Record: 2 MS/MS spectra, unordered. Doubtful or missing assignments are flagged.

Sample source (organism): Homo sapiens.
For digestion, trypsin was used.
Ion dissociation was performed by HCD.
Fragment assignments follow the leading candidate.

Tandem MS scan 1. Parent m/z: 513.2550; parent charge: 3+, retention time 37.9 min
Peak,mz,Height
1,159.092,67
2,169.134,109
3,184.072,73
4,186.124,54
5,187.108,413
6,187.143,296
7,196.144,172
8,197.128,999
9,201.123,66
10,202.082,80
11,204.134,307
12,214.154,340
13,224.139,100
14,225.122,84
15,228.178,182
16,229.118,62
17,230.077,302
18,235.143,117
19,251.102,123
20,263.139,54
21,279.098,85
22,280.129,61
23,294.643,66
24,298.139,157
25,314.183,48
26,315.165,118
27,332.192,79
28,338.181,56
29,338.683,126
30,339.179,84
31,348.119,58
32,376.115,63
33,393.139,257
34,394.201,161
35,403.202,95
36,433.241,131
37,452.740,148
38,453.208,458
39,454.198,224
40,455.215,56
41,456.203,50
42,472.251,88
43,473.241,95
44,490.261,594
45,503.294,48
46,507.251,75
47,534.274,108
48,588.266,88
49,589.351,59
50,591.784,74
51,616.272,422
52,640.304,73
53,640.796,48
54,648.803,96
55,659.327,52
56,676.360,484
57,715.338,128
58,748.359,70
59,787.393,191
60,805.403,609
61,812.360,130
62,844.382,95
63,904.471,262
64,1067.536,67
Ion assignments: {"186.12": "y2-H2O", "187.11": "y2-NH3", "201.12": "int(VE-CO)", "202.08": "int(ND-CO)", "204.13": "y2", "214.15": "a2", "224.14": "b2-H2O", "225.12": "b2-NH3", "229.12": "int(VE)", "230.08": "int(ND)", "235.14": "int(YV-CO)", "251.10": "int(DY-CO)", "263.14": "int(YV)", "279.10": "int(DY)", "314.18": "y3-H2O", "315.17": "y3-NH3", "332.19": "y3", "338.18": "b3-H2O", "338.68": "y6(2+)", "393.14": "int(NDY)", "394.20": "y7-H2O(2+)", "403.20": "y7(2+)", "433.24": "y4", "452.74": "y8(2+)", "453.21": "b4-H2O", "454.20": "b4-NH3", "472.25": "y5-H2O", "490.26": "y5", "507.25": "parent-H2O(3+)", "534.27": "y9(2+)", "591.78": "y10(2+)", "616.27": "b5-H2O", "648.80": "y11(2+)", "676.36": "y6", "715.34": "b6-H2O", "787.39": "y7-H2O", "805.40": "y7", "844.38": "b7-H2O", "904.47": "y8", "1067.54": "y9"}
Top candidate: QINDYVEK[Carboxymethyl]GTQGK
Conf.: more likely than not
Neutral mass: 1536.743 Da

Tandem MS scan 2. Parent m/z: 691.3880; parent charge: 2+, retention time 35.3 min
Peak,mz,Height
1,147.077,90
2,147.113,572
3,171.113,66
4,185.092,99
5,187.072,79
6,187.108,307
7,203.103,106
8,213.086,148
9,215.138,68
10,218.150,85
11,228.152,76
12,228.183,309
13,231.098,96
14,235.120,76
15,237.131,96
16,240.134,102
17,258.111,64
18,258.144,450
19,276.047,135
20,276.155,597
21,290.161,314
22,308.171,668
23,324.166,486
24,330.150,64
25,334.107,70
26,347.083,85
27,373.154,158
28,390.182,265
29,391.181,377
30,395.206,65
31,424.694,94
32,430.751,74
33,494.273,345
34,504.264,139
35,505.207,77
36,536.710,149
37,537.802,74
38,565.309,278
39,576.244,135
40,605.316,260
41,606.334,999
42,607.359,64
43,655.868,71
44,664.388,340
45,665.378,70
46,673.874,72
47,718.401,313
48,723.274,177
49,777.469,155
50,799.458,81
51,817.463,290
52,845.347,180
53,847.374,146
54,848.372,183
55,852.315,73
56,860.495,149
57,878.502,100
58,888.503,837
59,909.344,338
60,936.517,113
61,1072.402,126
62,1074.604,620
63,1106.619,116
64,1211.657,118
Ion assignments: {"147.11": "y1", "171.11": "b2", "215.14": "int(LT)", "258.14": "y2-H2O", "276.16": "y2", "290.16": "b3-H2O", "308.17": "b3", "324.17": "int(HK[Carboxymethyl])", "391.18": "y3", "395.21": "int(HK[Carboxymethyl]A)", "430.75": "b8-H2O(2+)", "494.27": "b4", "504.26": "y4", "537.80": "y9(2+)", "565.31": "b5", "605.32": "y5", "606.33": "y10(2+)", "655.87": "y11(2+)", "718.40": "y6", "777.47": "b7", "799.46": "y7-H2O", "817.46": "y7", "860.50": "b8-H2O", "878.50": "b8", "888.50": "y8", "1074.60": "y9", "1106.62": "b10", "1211.66": "y10"}
Top candidate: AVHK[Carboxymethyl]AVLTIDEK
Conf.: more likely than not
Neutral mass: 1380.761 Da